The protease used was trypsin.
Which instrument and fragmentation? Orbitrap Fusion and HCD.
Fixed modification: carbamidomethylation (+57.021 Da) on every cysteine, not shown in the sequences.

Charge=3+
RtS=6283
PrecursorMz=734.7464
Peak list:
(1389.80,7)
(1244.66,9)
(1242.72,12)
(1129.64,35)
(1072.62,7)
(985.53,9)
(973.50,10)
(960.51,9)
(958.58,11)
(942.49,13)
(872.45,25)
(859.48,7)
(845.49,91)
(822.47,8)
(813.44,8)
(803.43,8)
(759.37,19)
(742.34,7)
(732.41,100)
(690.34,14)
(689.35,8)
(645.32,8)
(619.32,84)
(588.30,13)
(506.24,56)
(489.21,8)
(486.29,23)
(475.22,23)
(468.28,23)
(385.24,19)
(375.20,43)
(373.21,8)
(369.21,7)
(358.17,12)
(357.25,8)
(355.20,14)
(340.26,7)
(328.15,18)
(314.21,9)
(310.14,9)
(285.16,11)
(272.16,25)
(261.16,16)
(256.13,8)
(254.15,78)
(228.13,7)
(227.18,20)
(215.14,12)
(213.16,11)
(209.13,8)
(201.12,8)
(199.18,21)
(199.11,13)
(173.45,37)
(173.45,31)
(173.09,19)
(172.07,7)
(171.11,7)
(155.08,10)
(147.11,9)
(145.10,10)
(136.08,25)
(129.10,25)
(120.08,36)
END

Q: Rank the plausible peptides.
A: ATVLTPTEFLGNIIILMNNK
Certainty: 0.99
Lower-ranked matches: none found

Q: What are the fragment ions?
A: 120.08 = imm. F, 129.10 = y1-H2O, 145.10 = a2, 147.11 = y1, 155.08 = b2-H2O, 171.11 = internal LG, 172.07 = internal GN, 173.09 = b2, 199.11 = internal TP, 199.18 = internal II-CO, 201.12 = internal TV, 213.16 = internal VL, 215.14 = internal LT, 227.18 = internal II, 228.13 = internal NI, 254.15 = b3-H2O, 261.16 = y2, 272.16 = b3, 285.16 = internal LGN, 310.14 = internal PTE-H2O, 314.21 = internal TVL, 328.15 = internal PTE, 340.26 = internal III, 357.25 = a4, 358.17 = y3-NH3, 375.20 = y3, 385.24 = b4, 468.28 = b5-H2O, 475.22 = internal PTEF, 486.29 = b5, 489.21 = y4-NH3, 506.24 = y4, 588.30 = internal PTEFL, 619.32 = y5, 645.32 = internal PTEFLG, 732.41 = y6, 813.44 = b8, 845.49 = y7, 942.49 = b9-H2O, 958.58 = y8, 960.51 = b9, 1072.62 = y9, 1129.64 = y10, 1242.72 = y11, 1244.66 = b12, 1389.80 = y12

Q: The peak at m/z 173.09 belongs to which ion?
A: At m/z 173.09 the ion is b2, which denotes the first 2 residues (AT), charge 1+.

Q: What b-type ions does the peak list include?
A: b2, b3, b4, b5, b8, b9 and b12.

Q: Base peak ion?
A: For m/z 732.41, the assignment is y6: the last 6 residues (ILMNNK), charge 1+.